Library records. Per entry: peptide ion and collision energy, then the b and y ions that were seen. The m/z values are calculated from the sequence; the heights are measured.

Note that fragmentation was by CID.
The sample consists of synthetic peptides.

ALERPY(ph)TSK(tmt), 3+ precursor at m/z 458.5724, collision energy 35
185.128 / 28 b2 | 232.158 / 8 y2(2+) | 282.681 / 4 y3(2+) | 284.166 / 1 b5(2+) | 314.171 / 7 b3 | 376.276 / 25 y1 |
404.196 / 1 y4(2+) | 405.681 / 15 b6(2+) | 452.723 / 36 y5(2+) | 463.308 / 8 y2 | 470.272 / 15 b4 | 499.721 / 11 b8(2+) |
530.773 / 61 y6(2+) | 564.355 / 9 y3 | 595.294 / 100 y7(2+) | 651.836 / 13 y8(2+) | 810.355 / 3 b6 | 904.438 / 4 y5 |
911.402 / 4 b7

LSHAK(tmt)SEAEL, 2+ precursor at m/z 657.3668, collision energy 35
332.182 / 2 y3 | 338.182 / 4 b3 | 383.742 / 5 b5(2+) | 409.219 / 4 b4 | 427.258 / 7 b6(2+) | 491.780 / 24 b7(2+) |
527.298 / 51 b8(2+) | 548.256 / 10 y5 | 557.309 / 56 y8(2+) | 591.819 / 100 b9(2+) | 600.825 / 15 y9(2+) | 766.477 / 8 b5 |
853.509 / 2 b6 | 905.514 / 7 y6 | 976.551 / 10 y7 | 982.552 / 2 b7 | 1053.589 / 1 b8

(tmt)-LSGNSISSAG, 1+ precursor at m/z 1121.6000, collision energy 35
343.254 / 7 b1 | 430.286 / 11 b2 | 487.308 / 6 b3 | 601.351 / 34 b4 | 688.383 / 74 b5 | 779.353 / 3 y9 |
801.467 / 94 b6 | 888.499 / 76 b7 | 975.531 / 68 b8 | 1046.568 / 100 b9

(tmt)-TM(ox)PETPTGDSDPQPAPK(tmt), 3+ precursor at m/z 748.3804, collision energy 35
237.168 / 2 y2(2+) | 321.213 / 24 y4(2+) | 376.276 / 7 y1 | 433.768 / 100 y6(2+) | 473.328 / 56 y2 | 478.253 / 12 b2 |
491.282 / 6 y7(2+) | 534.798 / 4 y8(2+) | 544.366 / 5 y3 | 620.822 / 5 y10(2+) | 641.418 / 90 y4 | 671.346 / 2 y11(2+) |
704.349 / 10 b4 | 719.872 / 8 y12(2+) | 769.477 / 2 y5 | 770.396 / 4 y13(2+) | 805.396 / 21 b5 | 866.530 / 17 y6 |
883.444 / 5 y15(2+) | 981.557 / 1 y7 | 1003.497 / 7 b7 | 1060.518 / 1 b8 | 1175.545 / 3 b9 | 1262.577 / 3 b10 |
1377.604 / 56 b11 | 1602.715 / 11 b13

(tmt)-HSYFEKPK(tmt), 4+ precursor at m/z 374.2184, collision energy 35
184.118 / 9 b1(2+) | 201.146 / 5 y3(3+) | 227.634 / 7 b2(2+) | 237.168 / 75 y2(2+) | 244.160 / 3 y4(3+) | 293.183 / 4 y5(3+) |
301.215 / 13 y3(2+) | 309.166 / 10 b3(2+) | 341.182 / 5 b6(3+) | 347.537 / 10 y6(3+) | 365.737 / 49 y4(2+) | 367.229 / 55 b1 |
373.533 / 2 b7(3+) | 376.276 / 10 y1 | 382.700 / 6 b4(2+) | 439.271 / 100 y5(2+) | 447.221 / 21 b5(2+) | 454.261 / 14 b2 |
473.328 / 58 y2 | 511.269 / 7 b6(2+) | 520.803 / 17 y6(2+) | 559.795 / 4 b7(2+) | 564.319 / 11 y7(2+) | 601.423 / 3 y3 |
617.324 / 7 b3 | 764.393 / 3 b4 | 893.435 / 4 b5

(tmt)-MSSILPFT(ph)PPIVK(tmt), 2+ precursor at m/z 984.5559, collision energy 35
376.276 / 10 y1 | 448.243 / 4 b2 | 475.344 / 3 y2 | 535.275 / 4 b3 | 588.428 / 5 y3 | 604.338 / 4 y8(2+) |
648.359 / 10 b4 | 685.481 / 4 y4 | 717.422 / 1 y10(2+) | 761.443 / 40 b5 | 782.534 / 100 y5 | 804.454 / 6 y12(2+) |
858.496 / 4 b6 | 963.548 / 6 y6 | 1005.564 / 3 b7 | 1110.616 / 8 y7 | 1207.669 / 10 y8 | 1320.753 / 4 y9 |
1493.768 / 1 b11 | 1592.836 / 3 b12

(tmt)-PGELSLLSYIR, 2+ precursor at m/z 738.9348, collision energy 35
288.203 / 4 y2 | 384.244 / 15 b2 | 426.253 / 1 y7(2+) | 451.266 / 8 y3 | 482.795 / 3 y8(2+) | 513.287 / 100 b3 |
538.298 / 23 y4 | 547.316 / 2 y9(2+) | 575.827 / 2 y10(2+) | 626.371 / 35 b4 | 651.382 / 22 y5 | 713.403 / 47 b5 |
764.466 / 17 y6 | 826.487 / 71 b6 | 851.499 / 51 y7 | 939.571 / 61 b7 | 964.583 / 92 y8 | 1026.603 / 48 b8 |
1093.625 / 13 y9 | 1150.647 / 24 y10 | 1189.667 / 21 b9 | 1302.751 / 56 b10

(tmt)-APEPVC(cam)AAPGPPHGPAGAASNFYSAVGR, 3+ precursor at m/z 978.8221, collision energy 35
301.207 / 5 b1 | 489.278 / 3 y5 | 500.746 / 1 y9(2+) | 527.303 / 16 b3 | 571.783 / 2 y11(2+) | 635.812 / 1 y13(2+) |
652.341 / 4 y6 | 684.339 / 2 y14(2+) | 712.849 / 3 y15(2+) | 723.424 / 12 b5 | 755.887 / 17 b13(2+) | 781.379 / 14 y16(2+) |
784.398 / 24 b14(2+) | 799.410 / 4 y7 | 829.905 / 5 y17(2+) | 868.443 / 9 b16(2+) | 878.432 / 54 y18(2+) | 883.455 / 5 b6 |
896.954 / 4 b17(2+) | 906.942 / 5 y19(2+) | 913.453 / 2 y8 | 932.472 / 9 b18(2+) | 954.492 / 16 b7 | 955.469 / 100 y20(2+) |
967.991 / 3 b19(2+) | 990.987 / 2 y21(2+) | 1000.485 / 7 y9 | 1011.507 / 3 b20(2+) | 1025.529 / 55 b8 | 1026.506 / 29 y22(2+) |
1068.528 / 3 b21(2+) | 1071.522 / 5 y10 | 1106.521 / 3 y23(2+) | 1122.582 / 2 b9 | 1142.559 / 9 y11 | 1179.603 / 17 b10 |
1199.580 / 7 y12 | 1204.582 / 18 y25(2+) | 1223.594 / 4 b23(2+) | 1270.617 / 3 y13 | 1276.656 / 1 b11 | 1302.629 / 1 b25(2+) |
1317.630 / 44 y27(2+) | 1367.670 / 26 y14 | 1380.674 / 3 b27(2+) | 1424.692 / 28 y15 | 1510.767 / 1 b13 | 1561.751 / 1 y16 |
1658.803 / 4 y17 | 1755.856 / 2 y18 | 1812.878 / 2 y19 | 1909.930 / 5 y20

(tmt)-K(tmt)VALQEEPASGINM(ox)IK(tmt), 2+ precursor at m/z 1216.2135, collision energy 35
376.276 / 6 y1 | 587.428 / 12 b1 | 686.497 / 18 b2 | 757.534 / 12 b3 | 870.618 / 12 b4 | 972.037 / 6 b14(2+) |
998.676 / 18 b5 | 1007.576 / 6 y7 | 1127.719 / 24 b6 | 1175.666 / 100 y9 | 1256.761 / 53 b7 | 1304.708 / 12 y10 |
1424.851 / 12 b9 | 1433.751 / 12 y11 | 1681.989 / 18 b12 | 1745.931 / 12 y14 | 1796.032 / 6 b13 | 1844.999 / 6 y15

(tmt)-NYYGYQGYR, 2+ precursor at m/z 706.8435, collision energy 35
338.182 / 1 y2 | 343.666 / 2 y5(2+) | 344.213 / 21 b1 | 395.204 / 5 y3 | 507.276 / 21 b2 | 523.262 / 4 y4 |
535.241 / 1 y8(2+) | 670.340 / 29 b3 | 686.326 / 100 y5 | 727.361 / 27 b4 | 743.347 / 21 y6 | 890.425 / 23 b5 |
906.410 / 31 y7 | 1018.483 / 24 b6 | 1069.474 / 30 y8 | 1075.505 / 19 b7 | 1238.568 / 17 b8

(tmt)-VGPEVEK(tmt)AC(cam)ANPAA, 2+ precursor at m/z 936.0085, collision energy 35
329.239 / 4 b1 | 386.260 / 3 b2 | 599.366 / 4 b7(2+) | 612.355 / 7 b4 | 634.884 / 5 b8(2+) | 711.424 / 2 b5 |
714.900 / 11 b9(2+) | 750.418 / 13 b10(2+) | 807.440 / 100 b11(2+) | 840.466 / 6 b6 | 855.966 / 12 b12(2+) | 891.485 / 30 b13(2+) |
1031.551 / 4 y8 | 1160.593 / 2 y9 | 1197.724 / 2 b7 | 1259.661 / 3 y10 | 1268.761 / 2 b8 | 1485.757 / 2 y12 |
1499.829 / 1 b10 | 1542.778 / 6 y13 | 1613.872 / 2 b11

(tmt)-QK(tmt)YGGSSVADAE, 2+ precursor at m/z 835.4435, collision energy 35
358.229 / 1 b1 | 540.316 / 3 b6(2+) | 583.832 / 9 b7(2+) | 633.366 / 16 b8(2+) | 668.885 / 12 b9(2+) | 715.487 / 3 b2 |
726.398 / 100 b10(2+) | 761.917 / 22 b11(2+) | 792.337 / 2 y9 | 878.550 / 2 b3 | 1265.725 / 1 b8

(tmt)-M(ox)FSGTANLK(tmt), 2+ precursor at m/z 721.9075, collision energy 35
376.276 / 100 y1 | 377.206 / 29 b1 | 416.758 / 9 y6(2+) | 460.274 / 6 y7(2+) | 489.360 / 15 y2 | 524.274 / 21 b2 |
533.808 / 3 y8(2+) | 603.403 / 21 y3 | 611.306 / 12 b3 | 668.328 / 12 b4 | 674.440 / 18 y4 | 769.375 / 6 b5 |
775.488 / 9 y5 | 832.509 / 15 y6 | 840.412 / 6 b6 | 919.541 / 26 y7 | 954.455 / 9 b7 | 1066.609 / 47 y8 |
1067.539 / 62 b8

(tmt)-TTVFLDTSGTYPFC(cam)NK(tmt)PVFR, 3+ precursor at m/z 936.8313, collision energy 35
322.187 / 2 y2 | 331.218 / 7 b1 | 432.266 / 11 b2 | 438.287 / 3 y5(2+) | 495.308 / 5 y6(2+) | 518.309 / 22 y4 |
531.334 / 25 b3 | 575.324 / 5 y7(2+) | 648.858 / 2 y8(2+) | 678.402 / 38 b4 | 697.384 / 80 y9(2+) | 778.916 / 18 y10(2+) |
791.486 / 24 b5 | 829.440 / 12 y11(2+) | 857.951 / 22 y12(2+) | 875.566 / 7 y5 | 901.466 / 18 y13(2+) | 906.513 / 97 b6 |
951.990 / 100 y14(2+) | 989.609 / 11 y6 | 1007.561 / 9 b7 | 1009.504 / 17 y15(2+) | 1066.046 / 16 y16(2+) | 1094.593 / 7 b8 |
1139.580 / 35 y17(2+) | 1146.093 / 24 b16(2+) | 1149.640 / 12 y7 | 1151.615 / 6 b9 | 1189.114 / 14 y18(2+) | 1194.619 / 2 b17(2+) |
1239.638 / 23 y19(2+) | 1244.153 / 6 b18(2+) | 1252.662 / 13 b10 | 1296.708 / 9 y8 | 1317.688 / 22 b19(2+) | 1393.761 / 66 y9 |
1415.726 / 7 b11 | 1556.824 / 6 y10 | 1657.872 / 2 y11 | 1714.894 / 5 y12 | 1801.926 / 1 y13